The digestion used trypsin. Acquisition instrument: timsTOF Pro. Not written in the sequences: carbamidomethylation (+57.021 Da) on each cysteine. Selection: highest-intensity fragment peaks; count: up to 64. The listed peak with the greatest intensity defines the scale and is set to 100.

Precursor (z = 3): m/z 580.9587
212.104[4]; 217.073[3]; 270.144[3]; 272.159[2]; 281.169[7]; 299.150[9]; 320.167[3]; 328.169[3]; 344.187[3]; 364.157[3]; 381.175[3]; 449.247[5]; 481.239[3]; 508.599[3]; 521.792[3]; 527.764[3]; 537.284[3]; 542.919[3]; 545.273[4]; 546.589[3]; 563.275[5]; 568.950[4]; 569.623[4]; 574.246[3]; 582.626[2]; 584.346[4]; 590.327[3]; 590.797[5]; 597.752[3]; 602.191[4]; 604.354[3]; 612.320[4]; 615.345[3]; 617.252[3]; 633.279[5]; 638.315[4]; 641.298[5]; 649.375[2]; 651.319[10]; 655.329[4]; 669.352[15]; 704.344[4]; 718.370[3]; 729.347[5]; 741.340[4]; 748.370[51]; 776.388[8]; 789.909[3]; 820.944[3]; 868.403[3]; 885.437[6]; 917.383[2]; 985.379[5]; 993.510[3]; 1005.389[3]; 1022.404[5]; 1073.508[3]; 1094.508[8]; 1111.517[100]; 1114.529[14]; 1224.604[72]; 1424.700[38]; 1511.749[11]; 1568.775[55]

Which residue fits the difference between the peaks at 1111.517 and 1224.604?
Spacing 113.087 -> leucine or isoleucine (L/I), residue mass 113.084.

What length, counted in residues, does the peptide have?
Length: 17 residues.

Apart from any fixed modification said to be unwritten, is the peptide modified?
No, none.

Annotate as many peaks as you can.
y6 at 651.319; y7 +P at 748.370; y8 +H at 885.437; y10 +PE at 1111.517; y11 +L at 1224.604; y12++ +I at 669.352; y13 +S at 1424.700; y14 +S at 1511.749; y15 +G at 1568.775; b10 at 993.510; y8-NH3 at 868.403; y10-NH3 at 1094.508; y13-NH3++ at 704.344; y15-NH3++ at 776.388; b3-H2O at 212.104; PEH internal at 364.157

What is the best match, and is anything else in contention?
ATGSSILPEHPGFQSGR
Confidence: 0.99

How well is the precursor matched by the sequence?
Taking 580.9603 as the calculated m/z, the error equals -2.8 ppm.

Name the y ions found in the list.
y6, y7, y8, y10, y11, y12, y13, y14 and y15.

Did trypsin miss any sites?
No missed cleavages.